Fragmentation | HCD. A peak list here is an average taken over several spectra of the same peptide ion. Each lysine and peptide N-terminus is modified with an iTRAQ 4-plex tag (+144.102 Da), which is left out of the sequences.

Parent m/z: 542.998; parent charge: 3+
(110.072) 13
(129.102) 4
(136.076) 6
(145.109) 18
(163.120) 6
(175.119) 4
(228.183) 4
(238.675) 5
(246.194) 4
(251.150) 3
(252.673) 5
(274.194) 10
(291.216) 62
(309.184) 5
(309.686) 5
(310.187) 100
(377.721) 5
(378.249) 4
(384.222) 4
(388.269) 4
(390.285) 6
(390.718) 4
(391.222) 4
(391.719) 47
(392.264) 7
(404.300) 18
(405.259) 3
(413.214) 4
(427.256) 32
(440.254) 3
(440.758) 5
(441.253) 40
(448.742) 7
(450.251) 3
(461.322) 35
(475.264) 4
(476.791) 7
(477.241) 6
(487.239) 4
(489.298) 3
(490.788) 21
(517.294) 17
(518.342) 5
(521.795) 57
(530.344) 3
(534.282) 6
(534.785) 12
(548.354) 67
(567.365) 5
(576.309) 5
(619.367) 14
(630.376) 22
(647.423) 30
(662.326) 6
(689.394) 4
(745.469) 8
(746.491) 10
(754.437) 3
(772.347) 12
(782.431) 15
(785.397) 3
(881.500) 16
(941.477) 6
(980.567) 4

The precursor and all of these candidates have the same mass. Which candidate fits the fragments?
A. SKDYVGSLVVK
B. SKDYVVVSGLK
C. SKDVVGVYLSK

The answer is B. b and y ions matched in the spectrum: 10 for A, 15 for B and 5 for C.

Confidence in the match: high, 99%
Peak identities: 291.22 -> y1, 404.30 -> y2, 461.32 -> y3, 548.35 -> y4, 647.42 -> y5, 746.49 -> y6, 252.67 -> b2(2+), 619.37 -> b3, 310.19 -> b3(2+), 782.43 -> b4, 391.72 -> b4(2+), 881.50 -> b5, 441.25 -> b5(2+), 980.57 -> b6, 490.79 -> b6(2+), 530.34 -> y4-H2O, 754.44 -> a4, 477.24 -> internal-DYVV, 136.08 -> imm(Y), 145.11 -> whole tag